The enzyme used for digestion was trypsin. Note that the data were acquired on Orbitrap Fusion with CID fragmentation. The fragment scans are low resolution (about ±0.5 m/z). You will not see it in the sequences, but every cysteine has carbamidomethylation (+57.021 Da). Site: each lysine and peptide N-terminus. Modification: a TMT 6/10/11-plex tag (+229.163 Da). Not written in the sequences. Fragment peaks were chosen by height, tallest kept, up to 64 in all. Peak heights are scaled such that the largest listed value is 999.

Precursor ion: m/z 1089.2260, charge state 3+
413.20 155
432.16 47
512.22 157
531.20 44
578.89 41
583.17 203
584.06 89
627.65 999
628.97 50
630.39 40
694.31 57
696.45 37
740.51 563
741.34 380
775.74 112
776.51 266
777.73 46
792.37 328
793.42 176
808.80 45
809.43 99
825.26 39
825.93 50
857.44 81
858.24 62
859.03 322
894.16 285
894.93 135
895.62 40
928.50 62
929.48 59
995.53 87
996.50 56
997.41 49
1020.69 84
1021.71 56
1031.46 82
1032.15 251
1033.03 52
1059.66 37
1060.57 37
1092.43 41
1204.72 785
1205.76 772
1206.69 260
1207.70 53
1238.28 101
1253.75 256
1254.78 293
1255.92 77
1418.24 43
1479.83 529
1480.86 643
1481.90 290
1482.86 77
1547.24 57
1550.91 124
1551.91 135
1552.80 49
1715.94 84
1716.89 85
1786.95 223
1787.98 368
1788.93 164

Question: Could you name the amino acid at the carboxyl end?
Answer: Residue: arginine (R).

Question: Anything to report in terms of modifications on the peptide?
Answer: No, none to report.

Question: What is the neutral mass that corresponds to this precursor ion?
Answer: (m/z − 1.00728) × 3 = 3264.656 Da.

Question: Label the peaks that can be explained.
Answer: 432.16 y_4, 531.20 y_5 +V, 630.39 y_6 +V, 857.44 y_9 +GGL, 928.50 y_10 +A, 1059.66 y_11 +M, 578.89 y_12++ +P, 1253.75 y_13 +P, 627.65 y_13++, 1479.83 y_15 +PE, 740.51 y_15++, 1550.91 y_16 +A, 775.74 y_16++, 1031.46 y_21++, 792.37 b_4, 1020.69 b_6 +PM, 1204.72 b_8 +AL, 1715.94 b_13, 1786.95 b_14 +A, 894.16 b_14++, 793.42 b_4 isotope, 1021.71 b_6 isotope, 1551.91 y_16 isotope, 1716.89 b_13 isotope

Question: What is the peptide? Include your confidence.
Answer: {"YWNVPMALPGEEVAPEPPMAGGLVVDAAR": "99%"}

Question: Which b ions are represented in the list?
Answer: b4, b6, b8, b13 and b14.

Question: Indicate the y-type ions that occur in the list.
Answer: y4, y5, y6, y9, y10, y11, y12, y13, y15, y16 and y21.

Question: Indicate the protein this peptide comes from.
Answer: tRNAHis guanylyltransferase (PAPYR_2326, A0ABQ8UR26), residues 293 to 321.